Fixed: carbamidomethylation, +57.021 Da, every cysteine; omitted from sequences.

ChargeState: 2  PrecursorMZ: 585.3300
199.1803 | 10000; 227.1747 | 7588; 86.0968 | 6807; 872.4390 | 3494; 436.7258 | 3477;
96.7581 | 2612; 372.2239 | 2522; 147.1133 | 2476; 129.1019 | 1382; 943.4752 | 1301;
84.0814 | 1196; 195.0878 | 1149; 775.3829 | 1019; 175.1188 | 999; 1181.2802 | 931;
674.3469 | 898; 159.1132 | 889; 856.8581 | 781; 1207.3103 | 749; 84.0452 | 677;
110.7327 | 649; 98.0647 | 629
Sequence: ILAPTSSQPQK
Confidence in the match: 99%
Molecular formula: C51H88N14O17 | Monoisotopic mass: 1168.6452 Da | Stretches of unproven order: S6-Q8, P9-Q10
Labelled peaks:
- 84.0452: imm(Q-NH3)
- 84.0814: imm(K-NH3)
- 86.0968: imm(L/I)
- 129.1019: y1-H2O
- 147.1133: y1
- 199.1803: a2
- 227.1747: b2
- 372.2239: y3
- 436.7258: y8^2
- 674.3469: y6
- 775.3829: y7
- 872.4390: y8
- 943.4752: y9

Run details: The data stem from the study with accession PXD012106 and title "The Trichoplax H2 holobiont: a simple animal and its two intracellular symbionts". The sample derives from Trichoplax sp. H2. Digestion protease: trypsin. Instrument used: Q Exactive. Fragmentation used: HCD.